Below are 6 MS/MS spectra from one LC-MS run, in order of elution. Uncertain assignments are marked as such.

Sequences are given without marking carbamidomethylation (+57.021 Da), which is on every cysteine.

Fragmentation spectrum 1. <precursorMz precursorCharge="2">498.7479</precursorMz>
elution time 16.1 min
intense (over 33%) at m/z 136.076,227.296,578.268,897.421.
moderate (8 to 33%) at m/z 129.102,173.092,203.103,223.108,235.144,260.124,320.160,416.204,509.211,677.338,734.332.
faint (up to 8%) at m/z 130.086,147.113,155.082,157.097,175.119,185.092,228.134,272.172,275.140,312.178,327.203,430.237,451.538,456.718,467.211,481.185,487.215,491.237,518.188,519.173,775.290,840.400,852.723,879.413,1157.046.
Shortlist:
1. VGYVSGW(ox)GR (0.70)
What each peak is: {"129.102": "a2", "136.076": "imm Y", "157.097": "b2", "175.119": "y1", "320.160": "b3", "416.204": "y3-H2O", "491.237": "y4", "578.268": "y5", "677.338": "y6", "840.400": "y7", "879.413": "y8-H2O", "897.421": "y8"}

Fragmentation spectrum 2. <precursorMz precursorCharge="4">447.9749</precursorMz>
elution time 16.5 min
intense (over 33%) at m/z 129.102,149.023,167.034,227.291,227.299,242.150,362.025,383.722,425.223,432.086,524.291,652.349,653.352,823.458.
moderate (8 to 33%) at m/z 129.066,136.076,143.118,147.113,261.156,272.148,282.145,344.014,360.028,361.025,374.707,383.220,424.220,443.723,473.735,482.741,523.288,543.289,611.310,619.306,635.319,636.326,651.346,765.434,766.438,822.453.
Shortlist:
1. SEHTLGTVHTHSAHFK (0.55)
What each peak is: {"129.102": "y1-H2O", "147.113": "y1", "443.723": "p-NH3++++", "473.735": "y8-H2O++", "482.741": "y8++", "611.310": "y11++"}

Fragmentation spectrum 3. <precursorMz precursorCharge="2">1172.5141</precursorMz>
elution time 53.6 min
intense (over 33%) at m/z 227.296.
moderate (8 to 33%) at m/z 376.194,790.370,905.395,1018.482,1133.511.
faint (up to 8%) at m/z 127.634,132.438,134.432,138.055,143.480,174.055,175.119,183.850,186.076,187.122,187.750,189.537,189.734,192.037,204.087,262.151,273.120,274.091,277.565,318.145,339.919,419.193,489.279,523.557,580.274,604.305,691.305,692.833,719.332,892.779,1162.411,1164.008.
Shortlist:
1. VW(diox)TSGQVEEYDLDADDINSR (0.90)
Elemental formula: C98H146N26O41
Mass error: -0.1 ppm
Matched intensity: 43%
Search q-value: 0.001
Species: Homo sapiens
Order not shown by the fragments: V1-W2, S4-Q6, E8-Y10, D13-A14
What each peak is: {"175.119": "y1", "262.151": "y2", "273.120": "int. SGQ", "318.145": "b2", "376.194": "y3", "419.193": "b3", "489.279": "y4", "604.305": "y5", "691.305": "b6", "719.332": "y6", "790.370": "b7", "905.395": "y8", "1018.482": "y9", "1133.511": "y10", "1164.008": "p-NH3++"}

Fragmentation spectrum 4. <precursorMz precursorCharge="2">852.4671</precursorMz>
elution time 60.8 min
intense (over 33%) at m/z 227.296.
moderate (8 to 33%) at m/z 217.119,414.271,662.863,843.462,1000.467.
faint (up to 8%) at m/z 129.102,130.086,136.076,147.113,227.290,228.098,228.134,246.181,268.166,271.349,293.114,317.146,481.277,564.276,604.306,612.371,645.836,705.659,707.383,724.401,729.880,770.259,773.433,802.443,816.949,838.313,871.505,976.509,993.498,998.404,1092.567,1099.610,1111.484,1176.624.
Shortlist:
1. ASVQLLVQDSLNPAVK plus a sodium ion in place of a proton (+21.982 Da), site not determined (0.90)
Species: Homo sapiens
What each peak is: {"129.102": "y1-H2O", "130.086": "y1-NH3", "147.113": "y1", "246.181": "y2", "268.166": "int. PAV", "414.271": "y4", "481.277": "b5-H2O", "612.371": "b6", "773.433": "y14++", "816.949": "y15++", "843.462": "p-H2O++", "976.509": "b9", "993.498": "y9", "1092.567": "y10", "1176.624": "b11"}

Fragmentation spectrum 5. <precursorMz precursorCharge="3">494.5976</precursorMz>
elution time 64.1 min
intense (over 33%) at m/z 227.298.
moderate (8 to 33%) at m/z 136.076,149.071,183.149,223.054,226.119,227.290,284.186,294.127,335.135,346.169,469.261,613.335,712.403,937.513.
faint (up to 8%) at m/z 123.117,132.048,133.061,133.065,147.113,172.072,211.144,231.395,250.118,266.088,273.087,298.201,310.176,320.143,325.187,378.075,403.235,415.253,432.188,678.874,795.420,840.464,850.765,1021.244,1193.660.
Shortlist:
1. NGYPIPQVIW(kyn)YK (0.90)
Elemental formula: C72H104N16O18
Mass error: -0.3 ppm
Matched intensity: 31%
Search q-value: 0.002
Species: Homo sapiens
Order not shown by the fragments: N1-G2, I9-W10
What each peak is: {"136.076": "imm Y", "147.113": "y1", "172.072": "b2", "310.176": "y2", "325.187": "int. PQV", "335.135": "b3", "403.235": "int. VIW(kyn)", "432.188": "b4", "469.261": "y7++", "613.335": "y4", "712.403": "y5", "840.464": "y6", "937.513": "y7"}

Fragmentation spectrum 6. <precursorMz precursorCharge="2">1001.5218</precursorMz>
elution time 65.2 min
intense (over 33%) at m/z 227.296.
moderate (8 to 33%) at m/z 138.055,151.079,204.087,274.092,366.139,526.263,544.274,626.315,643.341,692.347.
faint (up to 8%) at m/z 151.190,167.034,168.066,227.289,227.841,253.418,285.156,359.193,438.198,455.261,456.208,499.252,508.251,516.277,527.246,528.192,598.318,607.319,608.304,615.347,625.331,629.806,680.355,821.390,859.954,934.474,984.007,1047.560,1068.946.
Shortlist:
1. STGLNAVPSQILEGQW(kyn)AAR (0.35)
What each peak is: {"285.156": "int. GLN", "359.193": "b4", "456.208": "b5-NH3", "516.277": "a6", "526.263": "b6-H2O", "527.246": "b6-NH3", "544.274": "b6", "615.347": "a7", "625.331": "b7-H2O", "626.315": "b7-NH3", "643.341": "b7", "680.355": "y12++", "692.347": "y6", "821.390": "y7", "934.474": "y8", "1047.560": "y9"}

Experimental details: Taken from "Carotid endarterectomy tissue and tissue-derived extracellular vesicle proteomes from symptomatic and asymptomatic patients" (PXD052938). Organism: Homo sapiens. Digestion was done with trypsin. Instrument: Orbitrap Exploris 480; fragmentation: HCD.